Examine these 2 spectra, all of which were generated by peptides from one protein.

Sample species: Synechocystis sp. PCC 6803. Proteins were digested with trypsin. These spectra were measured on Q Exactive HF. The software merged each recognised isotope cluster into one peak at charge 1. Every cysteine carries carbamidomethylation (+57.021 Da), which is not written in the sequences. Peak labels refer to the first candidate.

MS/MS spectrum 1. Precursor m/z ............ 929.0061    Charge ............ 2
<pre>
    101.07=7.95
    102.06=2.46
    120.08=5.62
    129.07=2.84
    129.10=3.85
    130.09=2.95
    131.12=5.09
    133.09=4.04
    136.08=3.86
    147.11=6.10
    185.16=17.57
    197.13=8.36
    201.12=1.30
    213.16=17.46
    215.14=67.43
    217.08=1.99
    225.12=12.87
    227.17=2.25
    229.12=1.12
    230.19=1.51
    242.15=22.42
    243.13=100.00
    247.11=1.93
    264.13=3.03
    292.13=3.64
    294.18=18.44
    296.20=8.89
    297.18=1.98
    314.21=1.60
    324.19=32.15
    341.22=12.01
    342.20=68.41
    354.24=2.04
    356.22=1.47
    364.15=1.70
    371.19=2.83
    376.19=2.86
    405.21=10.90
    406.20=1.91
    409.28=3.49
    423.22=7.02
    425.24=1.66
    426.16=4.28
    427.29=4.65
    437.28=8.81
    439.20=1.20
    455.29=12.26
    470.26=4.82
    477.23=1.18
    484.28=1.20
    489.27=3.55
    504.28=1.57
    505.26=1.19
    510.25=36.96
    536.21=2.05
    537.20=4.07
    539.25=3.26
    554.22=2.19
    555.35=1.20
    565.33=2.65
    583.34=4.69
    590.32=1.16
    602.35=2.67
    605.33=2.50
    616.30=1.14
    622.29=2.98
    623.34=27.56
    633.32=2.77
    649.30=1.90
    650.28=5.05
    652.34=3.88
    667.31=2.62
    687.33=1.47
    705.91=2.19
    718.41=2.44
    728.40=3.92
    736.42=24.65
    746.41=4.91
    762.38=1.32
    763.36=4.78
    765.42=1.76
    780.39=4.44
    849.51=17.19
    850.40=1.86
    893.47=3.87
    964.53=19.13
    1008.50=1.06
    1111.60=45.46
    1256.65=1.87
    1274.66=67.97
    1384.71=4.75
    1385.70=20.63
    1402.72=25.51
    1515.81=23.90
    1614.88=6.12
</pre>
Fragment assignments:
243.13: b2
342.20: b3
1274.66: y10
215.14: a2
1111.60: y9
510.25: y4
324.19: b3-H2O
623.34: y5
1402.72: y11
736.42: y6
1515.81: y12
242.15: int LQ
1385.70: y11-NH3
964.53: y8
294.18: y2
185.16: int IV-CO
213.16: int IV
849.51: y7
225.12: b2-H2O
455.29: b4
341.22: int VLQ
405.21: y3-H2O
437.28: b4-H2O
101.07: imm. Q
423.22: y3
1614.88: y13
147.11: y1
120.08: imm. F
746.41: b6
1384.71: y11-H2O
583.34: b5
427.29: a4
426.16: int YFD
728.40: b6-H2O
893.47: b7
136.08: imm. Y
129.10: y1-H2O
292.13: int QY
489.27: int FDIL
539.25: int YFDI
264.13: int QY-CO
130.09: y1-NH3
376.19: int FDI
565.33: b5-H2O
605.33: y5-H2O
102.06: a1
718.41: y6-H2O
227.17: int IL
554.22: int QYFD
217.08: int SE
406.20: y3-NH3
1256.65: y10-H2O
364.15: int SEF
314.21: a3
504.28: int VLQY
201.12: int LS
555.35: a5
439.20: int QYF
477.23: int LSEF
229.12: int DI
1008.50: b8
Peptide matches: {"EIVLQYFDILLSEFK": 0.99}

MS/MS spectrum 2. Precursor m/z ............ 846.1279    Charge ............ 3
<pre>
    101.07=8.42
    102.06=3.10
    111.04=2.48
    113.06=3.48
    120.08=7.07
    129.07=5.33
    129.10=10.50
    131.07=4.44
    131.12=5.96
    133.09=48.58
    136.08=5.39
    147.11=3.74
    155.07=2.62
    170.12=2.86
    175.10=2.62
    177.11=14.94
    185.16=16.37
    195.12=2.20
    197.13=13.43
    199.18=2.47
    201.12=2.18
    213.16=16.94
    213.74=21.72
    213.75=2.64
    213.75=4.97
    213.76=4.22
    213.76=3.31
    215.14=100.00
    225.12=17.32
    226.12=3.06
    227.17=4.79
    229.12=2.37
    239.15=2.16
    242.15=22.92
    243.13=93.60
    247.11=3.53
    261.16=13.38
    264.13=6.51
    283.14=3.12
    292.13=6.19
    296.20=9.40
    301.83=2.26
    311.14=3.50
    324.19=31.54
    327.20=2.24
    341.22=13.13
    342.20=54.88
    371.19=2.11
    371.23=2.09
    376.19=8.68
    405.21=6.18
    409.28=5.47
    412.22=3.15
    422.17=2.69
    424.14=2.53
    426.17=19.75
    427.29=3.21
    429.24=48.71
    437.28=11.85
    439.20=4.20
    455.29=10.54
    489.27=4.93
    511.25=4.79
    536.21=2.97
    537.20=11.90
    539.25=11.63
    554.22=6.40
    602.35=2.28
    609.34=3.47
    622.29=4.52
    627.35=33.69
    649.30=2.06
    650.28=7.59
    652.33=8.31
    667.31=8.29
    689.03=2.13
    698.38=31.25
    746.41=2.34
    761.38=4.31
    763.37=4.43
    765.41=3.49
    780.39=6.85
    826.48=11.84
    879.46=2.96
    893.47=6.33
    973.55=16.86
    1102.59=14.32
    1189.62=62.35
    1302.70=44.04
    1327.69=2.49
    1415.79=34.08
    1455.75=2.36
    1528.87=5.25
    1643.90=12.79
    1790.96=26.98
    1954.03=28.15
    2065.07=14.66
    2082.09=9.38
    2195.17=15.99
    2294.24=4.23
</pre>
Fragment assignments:
215.14: a2
243.13: b2
1189.62: y11
342.20: b3
429.24: y4
1302.70: y12
1415.79: y13
627.35: y6
324.19: b3-H2O
698.38: y7
1954.03: y17
1790.96: y16
242.15: int LQ
426.17: int YFD
225.12: b2-H2O
213.16: int IV
973.55: y9
185.16: int IV-CO
2195.17: y19
2065.07: y18-NH3
1102.59: y10
261.16: y2
341.22: int VLQ
1643.90: y15
437.28: b4-H2O
826.48: y8
539.25: int YFDI
455.29: b4
129.10: y1-H2O
2082.09: y18
376.19: int FDI
101.07: imm. Q
120.08: imm. F
264.13: int QY-CO
554.22: int QYFD
893.47: b7
292.13: int QY
405.21: int LQY
136.08: imm. Y
1528.87: y14
489.27: int FDIL
227.17: int IL
2294.24: y20
439.20: int QYF
147.11: y1
311.14: int YF
765.41: y20(3+)
609.34: y6-H2O
427.29: a4
412.22: y4-NH3
283.14: int YF-CO
102.06: a1
199.18: int IL-CO
229.12: int DI
746.41: b6
201.12: int LS
Peptide matches: {"EIVLQYFDILLSEFKAPTPANK": 0.99}

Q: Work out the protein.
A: Phycobiliprotein ApcE (apcE, Q55544).

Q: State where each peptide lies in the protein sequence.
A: EIVLQYFDILLSEFK (218-232), EIVLQYFDILLSEFKAPTPANK (218-239).

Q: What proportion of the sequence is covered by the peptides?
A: 2% of the protein: 22 of 896 residues.